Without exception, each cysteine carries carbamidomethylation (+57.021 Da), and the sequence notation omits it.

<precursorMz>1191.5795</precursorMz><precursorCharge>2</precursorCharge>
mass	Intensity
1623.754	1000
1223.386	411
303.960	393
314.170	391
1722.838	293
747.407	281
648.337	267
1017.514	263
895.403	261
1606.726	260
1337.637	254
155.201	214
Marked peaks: 1623.754 y14 | 314.170 b3 | 1722.838 y15 | 747.407 y6 | 648.337 y5 | 1606.726 y14-NH3 | 1337.637 y11
Peptide: AIEASSTVGQTAENFEVQEMLK [90%]
Modified residues: none; Precursor error: +1.0 ppm; Backbone bonds with an ion: 6 of 21; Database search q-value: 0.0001; Protein: Cytospin-B (Specc1, Q5SXY1); Observed mass: 2381.144 Da; Order not shown by the fragments: A1-E3, A4-T7, G9-T11, A12-E16, Q18-K22

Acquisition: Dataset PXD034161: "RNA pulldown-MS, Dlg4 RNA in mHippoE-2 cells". Organism: Mus musculus. Conditions of this sample: strain: mHippoE-2; material: hippocampal cell line lysate; extract: RNA pulldown, streptavidin-agarose, biotin elution. The digesting enzyme was trypsin. Instrument = Q Exactive HF.